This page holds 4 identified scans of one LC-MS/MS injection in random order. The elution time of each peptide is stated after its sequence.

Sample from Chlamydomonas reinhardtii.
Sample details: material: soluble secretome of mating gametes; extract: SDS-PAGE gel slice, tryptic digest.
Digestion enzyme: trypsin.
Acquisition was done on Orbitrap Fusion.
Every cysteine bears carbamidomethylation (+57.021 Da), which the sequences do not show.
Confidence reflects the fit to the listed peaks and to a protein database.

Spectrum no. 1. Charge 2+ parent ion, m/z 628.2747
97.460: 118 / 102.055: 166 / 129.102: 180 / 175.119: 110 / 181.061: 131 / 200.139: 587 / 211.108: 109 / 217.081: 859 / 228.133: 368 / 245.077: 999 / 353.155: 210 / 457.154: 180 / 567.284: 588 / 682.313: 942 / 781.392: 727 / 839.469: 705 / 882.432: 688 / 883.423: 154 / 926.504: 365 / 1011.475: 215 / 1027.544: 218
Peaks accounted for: b2+ (245.08) | y6+ (682.31) | a2+ (217.08) | y7+ (781.39) | y8+ (882.43) | y5+ (567.28) | y9+ (1011.48) | b4-H2O+ (457.15) | imm(E) (102.06) | y1+ (175.12)
Peptide call: DEETVDSTFGR [99%]
tR = 54.9 min

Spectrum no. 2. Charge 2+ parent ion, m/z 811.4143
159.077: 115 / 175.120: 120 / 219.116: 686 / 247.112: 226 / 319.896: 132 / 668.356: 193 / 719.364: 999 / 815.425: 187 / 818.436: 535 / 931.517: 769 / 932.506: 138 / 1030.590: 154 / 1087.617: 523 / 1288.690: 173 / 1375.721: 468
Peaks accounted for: y7+ (719.36) | y9+ (931.52) | a2+ (219.12) | y8+ (818.44) | y11+ (1087.62) | y14+ (1375.72) | b2+ (247.11) | y13+ (1288.69) | y10+ (1030.59) | y1+ (175.12) | int(GT) (159.08)
Peptide call: M(ox)VSNSGVLVGTATVDR [99%]
tR = 65.6 min

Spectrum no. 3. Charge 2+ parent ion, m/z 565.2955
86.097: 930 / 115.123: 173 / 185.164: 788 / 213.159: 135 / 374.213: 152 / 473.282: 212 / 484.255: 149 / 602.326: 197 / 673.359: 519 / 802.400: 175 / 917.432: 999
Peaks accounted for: y9+ (917.43) | imm(L/I) (86.10) | a2+ (185.16) | y7+ (673.36) | y5+ (473.28) | y6+ (602.33) | y8+ (802.40) | y4+ (374.21) | b2+ (213.16)
Peptide call: VLDEAEVAAGR [99%]
tR = 51.7 min

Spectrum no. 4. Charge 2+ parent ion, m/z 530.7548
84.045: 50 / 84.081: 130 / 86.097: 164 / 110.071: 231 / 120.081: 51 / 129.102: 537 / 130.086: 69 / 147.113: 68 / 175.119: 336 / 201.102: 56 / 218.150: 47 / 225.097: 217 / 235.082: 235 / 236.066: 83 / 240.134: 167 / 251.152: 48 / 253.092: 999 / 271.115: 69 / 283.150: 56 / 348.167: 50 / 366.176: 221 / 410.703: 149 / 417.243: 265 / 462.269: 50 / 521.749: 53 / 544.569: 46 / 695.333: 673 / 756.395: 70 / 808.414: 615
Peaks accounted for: b2+ (253.09) | y5+ (695.33) | y6+ (808.41) | y1+ (175.12) | y3+ (417.24) | b2-H2O+ (235.08) | imm(H) (110.07) | b3+ (366.18) | a2+ (225.10) | imm(L/I) (86.10) | p-H2O++ (521.75) | imm(E-H2O) (84.05) | y5++ (348.17)
Peptide call: DHLYDLER [98%]
tR = 55.0 min